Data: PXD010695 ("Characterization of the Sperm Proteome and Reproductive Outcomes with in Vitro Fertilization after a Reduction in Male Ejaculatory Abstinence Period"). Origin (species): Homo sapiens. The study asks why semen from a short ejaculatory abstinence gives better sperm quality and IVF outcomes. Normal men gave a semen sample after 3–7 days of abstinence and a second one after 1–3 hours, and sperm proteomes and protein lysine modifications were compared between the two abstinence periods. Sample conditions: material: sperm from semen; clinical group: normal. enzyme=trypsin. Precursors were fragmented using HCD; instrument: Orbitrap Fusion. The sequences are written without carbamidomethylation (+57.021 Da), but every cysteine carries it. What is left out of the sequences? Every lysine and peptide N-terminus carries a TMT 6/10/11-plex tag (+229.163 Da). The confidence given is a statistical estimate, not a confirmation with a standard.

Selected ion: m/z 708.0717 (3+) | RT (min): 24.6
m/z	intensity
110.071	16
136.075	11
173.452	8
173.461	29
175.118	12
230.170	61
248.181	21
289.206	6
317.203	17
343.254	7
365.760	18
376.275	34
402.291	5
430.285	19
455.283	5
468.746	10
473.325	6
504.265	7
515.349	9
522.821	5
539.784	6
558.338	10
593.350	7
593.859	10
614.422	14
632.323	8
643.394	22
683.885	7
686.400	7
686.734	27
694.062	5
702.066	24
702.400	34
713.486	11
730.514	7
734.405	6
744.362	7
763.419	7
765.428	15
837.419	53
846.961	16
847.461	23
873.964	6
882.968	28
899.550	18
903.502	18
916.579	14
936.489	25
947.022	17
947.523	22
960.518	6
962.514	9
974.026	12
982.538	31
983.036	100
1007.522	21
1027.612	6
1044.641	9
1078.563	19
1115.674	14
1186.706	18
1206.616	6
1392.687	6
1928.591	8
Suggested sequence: SLYDEVAAQGEVVRK
How sure: secure
Monoisotopic mass: 2121.1836 Da | Bonds covered: 10 of 14 | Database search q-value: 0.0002 | Taxon: Homo sapiens | Neutral mass: 2121.193 Da
Ions assigned: 136.075 imm. Y, 230.170 whole tag, 289.206 a1, 317.203 b1, 365.760 y4++, 376.275 y1, 402.291 a2, 430.285 b2, 515.349 y2-NH3, 522.821 y7++, 558.338 y8++, 593.350 b3, 593.859 y9++, 614.422 y3-NH3, 643.394 y10++, 702.066 parent-H2O+++, 702.400 parent-NH3+++, 713.486 y4-NH3, 730.514 y4, 765.428 y12++, 837.419 b5, 846.961 y13++, 847.461 y13++ isotope, 873.964 b14++, 899.550 y6-NH3, 903.502 y14++, 916.579 y6, 936.489 b6, 1007.522 b7, 1027.612 y7-NH3, 1044.641 y7, 1078.563 b8, 1115.674 y8, 1186.706 y9, 1206.616 b9, 1392.687 b11